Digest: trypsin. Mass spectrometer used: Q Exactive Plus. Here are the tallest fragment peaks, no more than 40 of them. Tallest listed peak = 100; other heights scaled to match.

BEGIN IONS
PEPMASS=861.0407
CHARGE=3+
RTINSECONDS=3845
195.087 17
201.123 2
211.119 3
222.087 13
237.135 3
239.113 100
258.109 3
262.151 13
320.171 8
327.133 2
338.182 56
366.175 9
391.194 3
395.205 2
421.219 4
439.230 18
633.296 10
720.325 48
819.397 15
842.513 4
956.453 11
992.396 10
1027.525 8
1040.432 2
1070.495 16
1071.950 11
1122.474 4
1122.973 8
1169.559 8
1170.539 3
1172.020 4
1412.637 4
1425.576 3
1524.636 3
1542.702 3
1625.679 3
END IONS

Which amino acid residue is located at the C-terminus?
Arginine, i.e. R.

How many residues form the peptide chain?
It has 23 residues.

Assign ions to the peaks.
| m/z | ion |
|---|---|
| 239.113 | b2 |
| 338.182 | b3 |
| 720.325 | y7 |
| 439.230 | b4 |
| 1070.495 | y10 |
| 819.397 | y8 |
| 262.151 | y2 |
| 956.453 | y9 |
| 1071.950 | y19++ |
| 633.296 | y6 |
| 1122.973 | y20++ iso1 |
| 320.171 | b3-H2O |
| 1169.559 | y11 |
| 1122.474 | y20++ |
| 1412.637 | y13 |
| 421.219 | b4-H2O |
| 1625.679 | b14 |
| 211.119 | a2 |
| 237.135 | HV internal |
| 391.194 | y3 |
| 258.109 | QE internal |
| 1040.432 | b9 |
| 201.123 | VT internal |

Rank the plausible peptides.
THVTPMDEEENEVNHVSGGQESR, high, 90%

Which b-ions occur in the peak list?
b2, b3, b4, b9 and b14.

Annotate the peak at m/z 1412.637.
For m/z 1412.637, the assignment is y13: the last 13 residues (NEVNHVSGGQESR), charge 1+.

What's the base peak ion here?
m/z 239.113 corresponds to b2, i.e. the first 2 residues (TH), charge 1+.